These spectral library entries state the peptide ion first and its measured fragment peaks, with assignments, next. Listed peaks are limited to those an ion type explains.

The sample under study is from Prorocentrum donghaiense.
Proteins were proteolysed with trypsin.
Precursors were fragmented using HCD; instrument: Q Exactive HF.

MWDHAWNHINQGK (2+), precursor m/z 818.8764
104.053:248 [imm M]  110.071:999 [imm H]  129.102:300 [y1-H2O]  130.086:61 [y1-NH3]  147.112:178 [y1]  159.091:124 [imm W]  181.108:49 [internal-HA-CO]  186.123:117 [y2-H2O]  204.134:464 [y2]  209.103:294 [internal-HA]
225.097:242 [internal-DH-CO]  243.109:228 [internal-NQ]  253.093:269 [internal-DH]  290.132:616 [a2]  302.113:115 [internal-WD]  314.182:291 [y3-H2O]  315.164:428 [y3-NH3]  318.126:186 [b2]  324.129:225 [internal-DHA]  332.192:267 [y3]
365.192:53 [internal-NHI]  429.210:292 [y4-NH3]  433.152:142 [b3]  438.188:104 [internal-WNH]  446.234:950 [y4]  509.221:63 [internal-HAWN]  510.210:58 [internal-WDHA]  542.216:218 [a4]  551.270:54 [internal-WNHI]  559.319:278 [y5]
570.212:262 [b4]  602.800:50 [y10++]  613.255:233 [a5]  641.249:449 [b5]  696.378:331 [y6]  793.386:109 [y7-NH3]  810.426:268 [y7]  827.329:155 [b6]  941.364:224 [b7]  979.470:143 [y8-NH3]
996.498:408 [y8]  1067.536:402 [y9]  1078.428:366 [b8]  1204.589:119 [y10]  1319.614:50 [y11]
Posterior probability: 99%